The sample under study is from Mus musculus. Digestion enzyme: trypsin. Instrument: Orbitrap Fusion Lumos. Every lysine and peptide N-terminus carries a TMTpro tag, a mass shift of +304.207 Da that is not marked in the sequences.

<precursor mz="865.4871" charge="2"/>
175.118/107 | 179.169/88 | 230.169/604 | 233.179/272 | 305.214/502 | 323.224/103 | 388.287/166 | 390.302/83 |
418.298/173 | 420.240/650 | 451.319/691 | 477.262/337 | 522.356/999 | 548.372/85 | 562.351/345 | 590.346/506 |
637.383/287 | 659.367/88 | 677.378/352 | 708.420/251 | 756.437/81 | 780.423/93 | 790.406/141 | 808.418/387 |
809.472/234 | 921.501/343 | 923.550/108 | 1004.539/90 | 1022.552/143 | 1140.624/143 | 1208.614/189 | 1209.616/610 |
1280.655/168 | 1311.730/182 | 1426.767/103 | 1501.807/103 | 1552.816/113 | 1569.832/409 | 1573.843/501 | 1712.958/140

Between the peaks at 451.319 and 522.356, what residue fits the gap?
The gap comes to 71.037. The residue that fits is alanine (A), residue mass 71.037.

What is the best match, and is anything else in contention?
DGISMLTADAK (high, 99%)

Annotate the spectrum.
- 305.214: tag ion
- 420.240: b1
- 451.319: y1
- 477.262: b2
- 522.356: y2
- 562.351: a3
- 590.346: b3
- 637.383: y3
- 659.367: b4-H2O
- 677.378: b4
- 708.420: y4
- 780.423: a5
- 790.406: b5-H2O
- 808.418: b5
- 809.472: y5
- 921.501: b6
- 1004.539: b7-H2O
- 1022.552: b7
- 1140.624: y8
- 1208.614: b9

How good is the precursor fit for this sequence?
The m/z should be 865.4861 in theory, so the error is +1.1 ppm.

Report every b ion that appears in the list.
b1, b2, b3, b4, b5, b6, b7 and b9.

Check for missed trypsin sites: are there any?
The peptide contains none.

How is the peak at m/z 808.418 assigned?
The annotation at m/z 808.418 is b5, which stands for the first 5 residues (DGISM), charge 1+.